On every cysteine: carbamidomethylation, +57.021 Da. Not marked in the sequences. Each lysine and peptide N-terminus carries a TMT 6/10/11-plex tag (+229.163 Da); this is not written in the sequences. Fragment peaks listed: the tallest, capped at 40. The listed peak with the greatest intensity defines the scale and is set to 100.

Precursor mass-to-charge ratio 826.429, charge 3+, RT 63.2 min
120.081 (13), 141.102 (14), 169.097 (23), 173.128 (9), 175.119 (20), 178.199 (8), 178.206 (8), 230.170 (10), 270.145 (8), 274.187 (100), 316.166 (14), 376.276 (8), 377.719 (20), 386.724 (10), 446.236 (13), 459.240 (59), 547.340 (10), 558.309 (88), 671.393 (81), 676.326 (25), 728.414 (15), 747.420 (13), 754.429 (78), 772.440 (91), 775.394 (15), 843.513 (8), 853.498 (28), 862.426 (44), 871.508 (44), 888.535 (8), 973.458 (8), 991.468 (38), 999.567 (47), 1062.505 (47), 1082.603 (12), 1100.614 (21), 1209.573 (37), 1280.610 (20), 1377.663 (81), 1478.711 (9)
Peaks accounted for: 175.119 -> y1 +R, 274.187 -> y2 +V, 446.236 -> y4 +GD, 676.326 -> y6 +TE, 775.394 -> y7 +V, 862.426 -> y8 +S, 991.468 -> y9 +E, 1062.505 -> y10 +A, 1209.573 -> y11 +F, 1280.610 -> y12 +A, 1377.663 -> y13 +P, 1478.711 -> y14 +T, 459.240 -> b2 +ND, 558.309 -> b3 +V, 671.393 -> b4 +I, 772.440 -> b5 +T, 871.508 -> b6 +V, 999.567 -> b7 +Q, 1100.614 -> b8 +T, 973.458 -> y9-18, 754.429 -> b5-18, 853.498 -> b6-18, 1082.603 -> b8-18, 843.513 -> a6, 141.102 -> int PA-28, 169.097 -> int PA, 270.145 -> int TPA, 316.166 -> int PAF, 120.081 -> imm. F, 230.170 -> whole tag
Best hit: NDVITVQTPAFAESVTEGDVR
Confidence: very strong, 99%
Chemical formula: C104[13C]4H174N27[15N]O38; Monoisotopic mass: 2476.2648 Da; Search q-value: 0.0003; Source protein: Dihydrolipoyllysine-residue succinyltransferase component of 2-oxoglutarate dehydrogenase complex, mitochondrial (Dlst, Q9D2G2); Protein positions: 69-89; Taxon: Mus musculus; Observed mass: 2476.265 Da

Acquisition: Organism: Mus musculus. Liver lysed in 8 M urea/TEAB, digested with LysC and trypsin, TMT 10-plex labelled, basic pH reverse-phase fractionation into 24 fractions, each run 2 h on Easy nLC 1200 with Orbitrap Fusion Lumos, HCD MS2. Sample conditions: run type: fraction series; material: liver; genotype: Hlcs floxed; time: 24 h fasted; tmt mix: eGFP-injected control and iCre-injected Hlcs liver knockout; fraction: 17. Cleavage enzyme: trypsin. Which instrument and fragmentation? Orbitrap Fusion Lumos and HCD.